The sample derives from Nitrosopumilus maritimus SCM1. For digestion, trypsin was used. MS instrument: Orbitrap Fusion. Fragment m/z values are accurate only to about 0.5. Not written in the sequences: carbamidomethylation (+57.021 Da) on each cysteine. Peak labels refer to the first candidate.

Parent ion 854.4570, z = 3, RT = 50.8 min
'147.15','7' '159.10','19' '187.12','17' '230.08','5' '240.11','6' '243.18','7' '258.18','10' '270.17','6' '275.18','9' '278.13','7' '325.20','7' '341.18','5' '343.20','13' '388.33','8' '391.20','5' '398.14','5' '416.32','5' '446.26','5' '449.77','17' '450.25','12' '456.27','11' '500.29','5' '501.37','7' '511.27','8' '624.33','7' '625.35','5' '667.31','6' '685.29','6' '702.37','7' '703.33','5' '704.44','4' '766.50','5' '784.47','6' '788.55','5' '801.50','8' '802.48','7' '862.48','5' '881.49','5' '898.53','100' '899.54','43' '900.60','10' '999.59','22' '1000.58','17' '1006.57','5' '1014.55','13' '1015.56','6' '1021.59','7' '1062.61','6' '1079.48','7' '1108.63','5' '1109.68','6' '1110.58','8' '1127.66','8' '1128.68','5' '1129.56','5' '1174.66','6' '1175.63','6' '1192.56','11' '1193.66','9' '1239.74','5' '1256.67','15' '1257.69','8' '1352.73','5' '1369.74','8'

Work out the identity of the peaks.
898.53 is y(8); 899.54 is y(8) isotope; 999.59 is y(9); 159.10 is a(2); 187.12 is b(2); 449.77 is y(8)²⁺; 1000.58 is y(9) isotope; 1256.67 is y(11); 343.20 is b(4)-H2O; 456.27 is b(5)-H2O; 1192.56 is b(11); 258.18 is y(2)-NH3; 1193.66 is b(11) isotope; 275.18 is y(2); 1110.58 is y(10)-NH3; 1127.66 is y(10); 1369.74 is y(12); 801.50 is y(7); 388.33 is y(3); 1257.69 is y(11) isotope; 802.48 is b(8); 147.15 is y(1); 501.37 is y(4); 1079.48 is b(10); 1175.63 is b(11)-NH3; 1174.66 is b(11)-H2O; 1109.68 is y(10)-H2O; 1062.61 is b(10)-NH3; 446.26 is a(5); 500.29 is y(9)²⁺; 1352.73 is y(12)-NH3; 1128.68 is y(10) isotope

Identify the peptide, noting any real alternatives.
#1 SVSSIQTVYNILEQTPGNELIQK (99%)

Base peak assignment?
The peak at m/z 898.53 is the ion y(8), which here means the last 8 residues (PGNELIQK), charge 1+.

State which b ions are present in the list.
b2, b8, b10 and b11.